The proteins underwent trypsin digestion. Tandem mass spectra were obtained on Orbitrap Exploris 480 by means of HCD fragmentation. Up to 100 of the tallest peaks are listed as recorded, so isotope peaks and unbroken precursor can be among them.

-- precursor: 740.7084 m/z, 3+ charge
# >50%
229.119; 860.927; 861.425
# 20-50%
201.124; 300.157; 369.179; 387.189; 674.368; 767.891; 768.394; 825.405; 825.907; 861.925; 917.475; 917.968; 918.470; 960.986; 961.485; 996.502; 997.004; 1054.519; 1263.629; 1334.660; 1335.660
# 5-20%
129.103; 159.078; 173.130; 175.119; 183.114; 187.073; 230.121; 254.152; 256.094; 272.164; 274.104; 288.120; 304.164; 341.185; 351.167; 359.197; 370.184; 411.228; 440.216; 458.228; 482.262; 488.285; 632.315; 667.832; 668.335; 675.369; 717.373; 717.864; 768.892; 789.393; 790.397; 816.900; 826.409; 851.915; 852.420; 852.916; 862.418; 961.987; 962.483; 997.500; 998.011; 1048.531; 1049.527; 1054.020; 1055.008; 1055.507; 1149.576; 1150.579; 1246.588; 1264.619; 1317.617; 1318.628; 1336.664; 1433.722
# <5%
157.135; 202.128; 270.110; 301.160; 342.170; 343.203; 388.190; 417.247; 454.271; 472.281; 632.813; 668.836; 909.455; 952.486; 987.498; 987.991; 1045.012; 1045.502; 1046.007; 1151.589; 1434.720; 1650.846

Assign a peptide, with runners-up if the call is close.
LDASIADTVANTMKDWAIER, almost certain

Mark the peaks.
175.119 [y(1) +R], 304.164 [y(2) +E], 417.247 [y(3) +I], 488.285 [y(4) +A], 674.368 [y(5) +W], 789.393 [y(6) +D], 1048.531 [y(8) +MK], 1149.576 [y(9) +T], 1263.629 [y(10) +N], 632.315 [y(10)++], 1334.660 [y(11) +A], 667.832 [y(11)++], 1433.722 [y(12) +V], 717.373 [y(12)++], 767.891 [y(13)++ +T], 825.405 [y(14)++ +D], 860.927 [y(15)++ +A], 960.986 [y(17)++ +SI], 996.502 [y(18)++ +A], 1054.020 [y(19)++ +D], 229.119 [b(2) +LD], 300.157 [b(3) +A], 387.189 [b(4) +S], 1246.588 [y(10)-NH3], 1317.617 [y(11)-NH3], 816.900 [y(14)-NH3++], 851.915 [y(15)-H2O++], 987.498 [y(18)-H2O++], 1045.012 [y(19)-H2O++], 369.179 [b(4)-H2O], 482.262 [b(5)-H2O], 1054.519 [b(11)-NH3], 201.124 [a(2)], 272.164 [a(3)], 359.197 [a(4)], 159.078 [internal AS], 187.073 [internal DA], 256.094 [internal DAS-H2O], 270.110 [internal ADT-H2O], 274.104 [internal DAS], 288.120 [internal ADT], 202.128 [a(2) isotope], 230.121 [b(2) isotope], 301.160 [b(3) isotope], 370.184 [b(4)-H2O isotope], 388.190 [b(4) isotope], 632.813 [y(10)++ isotope], 668.335 [y(11)++ isotope], 668.836 [y(11)++ 2nd isotope], 675.369 [y(5) isotope], 768.394 [y(13)++ isotope], 768.892 [y(13)++ 2nd isotope], 790.397 [y(6) isotope], 825.907 [y(14)++ isotope], 826.409 [y(14)++ 2nd isotope], 852.420 [y(15)-H2O++ isotope], 852.916 [y(15)-H2O++ 2nd isotope], 861.425 [y(15)++ isotope], 861.925 [y(15)++ 2nd isotope], 961.485 [y(17)++ isotope], 961.987 [y(17)++ 2nd isotope], 962.483 [y(17)++ 3rd isotope], 987.991 [y(18)-H2O++ isotope], 997.004 [y(18)++ isotope], 997.500 [y(18)++ 2nd isotope], 1049.527 [y(8) isotope], 1150.579 [y(9) isotope], 1151.589 [y(9) 2nd isotope], 1318.628 [y(11)-NH3 isotope], 1335.660 [y(11) isotope], 1336.664 [y(11) 2nd isotope], 1434.720 [y(12) isotope]

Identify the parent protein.
Glutamine synthetase type III (C3Y92_15645, A0A4P6HNE3, Solidesulfovibrio carbinolicus), residues 67 to 86.

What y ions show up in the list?
y1, y2, y3, y4, y5, y6, y8, y9, y10, y11, y12, y13, y14, y15, y17, y18 and y19.

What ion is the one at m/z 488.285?
That's y(4) at m/z 488.285, in other words the last 4 residues (AIER), charge 1+.

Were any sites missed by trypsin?
The sequence shows 1: after K14.